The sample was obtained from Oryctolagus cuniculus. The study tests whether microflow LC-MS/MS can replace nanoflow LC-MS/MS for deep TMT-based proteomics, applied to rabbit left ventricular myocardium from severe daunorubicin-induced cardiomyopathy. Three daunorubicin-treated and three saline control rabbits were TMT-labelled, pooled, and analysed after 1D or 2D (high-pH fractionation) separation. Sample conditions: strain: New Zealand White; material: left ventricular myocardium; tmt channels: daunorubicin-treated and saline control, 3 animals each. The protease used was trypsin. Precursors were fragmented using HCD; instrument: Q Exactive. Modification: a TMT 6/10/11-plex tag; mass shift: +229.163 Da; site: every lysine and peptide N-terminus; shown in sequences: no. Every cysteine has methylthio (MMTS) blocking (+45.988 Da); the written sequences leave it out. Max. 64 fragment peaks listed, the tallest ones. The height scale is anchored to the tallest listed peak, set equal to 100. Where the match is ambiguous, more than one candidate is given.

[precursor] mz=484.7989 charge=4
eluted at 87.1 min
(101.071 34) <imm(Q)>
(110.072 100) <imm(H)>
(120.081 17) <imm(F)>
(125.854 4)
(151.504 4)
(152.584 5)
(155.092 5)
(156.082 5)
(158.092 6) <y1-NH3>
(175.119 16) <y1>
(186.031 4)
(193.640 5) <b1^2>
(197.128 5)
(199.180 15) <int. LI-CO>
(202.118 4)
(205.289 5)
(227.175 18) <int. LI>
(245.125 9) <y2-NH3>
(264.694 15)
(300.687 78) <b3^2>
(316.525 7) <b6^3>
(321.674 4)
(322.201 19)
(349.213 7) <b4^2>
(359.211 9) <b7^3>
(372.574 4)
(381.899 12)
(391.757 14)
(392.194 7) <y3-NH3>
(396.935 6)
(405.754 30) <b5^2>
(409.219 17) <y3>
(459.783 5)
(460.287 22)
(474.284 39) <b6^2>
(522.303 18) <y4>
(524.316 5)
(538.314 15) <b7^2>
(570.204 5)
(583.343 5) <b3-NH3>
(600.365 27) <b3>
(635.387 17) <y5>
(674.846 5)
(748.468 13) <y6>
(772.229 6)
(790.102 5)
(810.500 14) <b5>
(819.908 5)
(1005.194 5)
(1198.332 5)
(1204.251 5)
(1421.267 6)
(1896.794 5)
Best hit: RVDPLHQLILLFSR
Est. probability: 0.99
Lower-ranked matches: none
Chemical formula: C87[13C]4H151N24[15N]O21 | Matched intensity: 72% | Cleavages seen: 11 of 13